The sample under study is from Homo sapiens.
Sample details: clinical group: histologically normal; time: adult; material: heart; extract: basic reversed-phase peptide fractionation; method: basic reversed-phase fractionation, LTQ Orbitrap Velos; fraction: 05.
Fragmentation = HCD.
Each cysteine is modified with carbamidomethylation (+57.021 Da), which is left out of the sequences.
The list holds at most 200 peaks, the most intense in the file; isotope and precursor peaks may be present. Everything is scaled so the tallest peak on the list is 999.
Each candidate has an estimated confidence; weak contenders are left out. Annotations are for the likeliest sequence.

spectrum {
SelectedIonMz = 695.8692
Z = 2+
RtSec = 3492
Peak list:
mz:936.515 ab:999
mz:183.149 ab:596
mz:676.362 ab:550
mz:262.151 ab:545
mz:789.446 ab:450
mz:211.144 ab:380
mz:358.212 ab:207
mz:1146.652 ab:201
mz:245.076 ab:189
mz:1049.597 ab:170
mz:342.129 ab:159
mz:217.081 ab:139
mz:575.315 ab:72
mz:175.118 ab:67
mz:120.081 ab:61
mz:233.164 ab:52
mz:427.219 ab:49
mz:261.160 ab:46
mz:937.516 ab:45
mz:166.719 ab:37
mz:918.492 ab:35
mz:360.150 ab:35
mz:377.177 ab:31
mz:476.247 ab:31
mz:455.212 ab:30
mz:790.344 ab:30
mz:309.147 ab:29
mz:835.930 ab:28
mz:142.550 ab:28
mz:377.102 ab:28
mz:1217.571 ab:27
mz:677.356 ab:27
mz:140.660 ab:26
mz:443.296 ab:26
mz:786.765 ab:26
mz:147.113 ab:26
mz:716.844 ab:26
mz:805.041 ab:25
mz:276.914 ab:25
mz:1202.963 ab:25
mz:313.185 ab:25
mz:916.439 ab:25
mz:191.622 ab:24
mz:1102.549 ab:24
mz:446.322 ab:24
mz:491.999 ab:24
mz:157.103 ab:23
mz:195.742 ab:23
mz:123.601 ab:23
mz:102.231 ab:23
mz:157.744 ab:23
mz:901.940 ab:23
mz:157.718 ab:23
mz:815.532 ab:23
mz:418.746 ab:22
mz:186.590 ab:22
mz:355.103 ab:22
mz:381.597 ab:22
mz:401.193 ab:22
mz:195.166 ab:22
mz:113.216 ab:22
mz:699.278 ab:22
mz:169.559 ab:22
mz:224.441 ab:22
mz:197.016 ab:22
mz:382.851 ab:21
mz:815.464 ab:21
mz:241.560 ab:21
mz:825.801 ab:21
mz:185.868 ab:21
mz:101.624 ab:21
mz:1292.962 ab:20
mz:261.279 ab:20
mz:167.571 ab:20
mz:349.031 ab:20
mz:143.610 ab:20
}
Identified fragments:
175.118  y1
262.151  y2
377.177  y3
476.247  y4
575.315  y5
676.362  y6
789.446  y7
936.515  y8
1049.597  y9
1146.652  y10
245.076  b2
342.129  b3
455.212  b4
360.150  y3-17
217.081  a2
427.219  a4
183.149  int. PI-28
211.144  int. PI
233.164  int. IF-28
261.160  int. IF
358.212  int. PIF
120.081  Imm-F
937.516  y8 iso1
First choice: DEPIFITVVDSR
How sure: 99%
Runners-up: -
Modifications: none; Formula: C62H99N15O21; Calculated mass: 1389.7140 Da; Mass error: +7.1 ppm; Matched intensity: 80%; Bonds covered: 10 of 11; Protein's organism: Homo sapiens; Order not shown by the fragments: D1-E2